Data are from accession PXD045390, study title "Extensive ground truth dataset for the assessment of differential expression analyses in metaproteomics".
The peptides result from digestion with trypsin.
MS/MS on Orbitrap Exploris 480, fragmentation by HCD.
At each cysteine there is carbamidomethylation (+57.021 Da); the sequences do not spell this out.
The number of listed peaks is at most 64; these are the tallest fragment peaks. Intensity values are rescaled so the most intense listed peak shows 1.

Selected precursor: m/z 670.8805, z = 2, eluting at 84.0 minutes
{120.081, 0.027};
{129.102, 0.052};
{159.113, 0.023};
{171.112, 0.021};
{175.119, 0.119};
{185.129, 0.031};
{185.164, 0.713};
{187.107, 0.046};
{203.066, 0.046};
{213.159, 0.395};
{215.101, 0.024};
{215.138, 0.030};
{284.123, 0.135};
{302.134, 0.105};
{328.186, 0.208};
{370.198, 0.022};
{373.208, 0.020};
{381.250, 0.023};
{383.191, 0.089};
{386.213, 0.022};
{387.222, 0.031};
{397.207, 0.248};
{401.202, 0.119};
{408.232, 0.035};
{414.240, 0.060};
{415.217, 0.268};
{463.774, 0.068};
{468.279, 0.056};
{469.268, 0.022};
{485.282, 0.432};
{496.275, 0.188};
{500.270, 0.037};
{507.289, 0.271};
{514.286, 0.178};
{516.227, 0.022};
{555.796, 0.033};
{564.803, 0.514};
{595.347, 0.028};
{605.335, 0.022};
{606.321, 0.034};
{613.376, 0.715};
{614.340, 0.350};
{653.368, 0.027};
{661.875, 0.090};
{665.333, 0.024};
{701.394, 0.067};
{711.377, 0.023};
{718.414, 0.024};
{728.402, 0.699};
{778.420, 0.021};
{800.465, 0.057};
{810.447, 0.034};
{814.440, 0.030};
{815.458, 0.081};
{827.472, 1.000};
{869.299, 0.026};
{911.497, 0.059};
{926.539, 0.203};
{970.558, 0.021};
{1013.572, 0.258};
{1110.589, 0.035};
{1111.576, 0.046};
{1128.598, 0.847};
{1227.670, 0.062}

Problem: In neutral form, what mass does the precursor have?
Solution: 1339.746 Da, obtained as 2 × (m/z − 1.00728).

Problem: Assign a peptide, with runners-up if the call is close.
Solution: IVDSVVDKPNVR [high]

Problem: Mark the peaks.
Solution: {"159.113": "internal SV-CO", "175.119": "y1", "185.164": "a2", "187.107": "internal SV", "203.066": "internal DS", "213.159": "b2", "215.101": "internal VD", "284.123": "internal VDS-H2O", "302.134": "internal VDS", "328.186": "b3", "387.222": "a4", "397.207": "b4-H2O", "401.202": "internal VDSV", "414.240": "y7^2", "415.217": "b4", "463.774": "y8^2", "485.282": "y4", "496.275": "b5-H2O", "507.289": "y9^2", "514.286": "b5", "555.796": "y10-H2O^2", "564.803": "y10^2", "595.347": "b6-H2O", "605.335": "y11-H2O^2", "613.376": "y5", "614.340": "y11^2", "661.875": "parent-H2O^2", "711.377": "y6-NH3", "728.402": "y6", "810.447": "y7-NH3", "827.472": "y7", "926.539": "y8", "1013.572": "y9", "1110.589": "y10-H2O", "1111.576": "y10-NH3", "1128.598": "y10", "1227.670": "y11"}

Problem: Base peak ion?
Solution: Peak at m/z 827.472, assigned y7: the last 7 residues (VDKPNVR), charge 1+.

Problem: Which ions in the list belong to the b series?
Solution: b2, b3, b4 and b5.

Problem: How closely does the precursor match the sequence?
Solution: The calculated m/z equals 670.8803; accordingly, the error equals +0.4 ppm.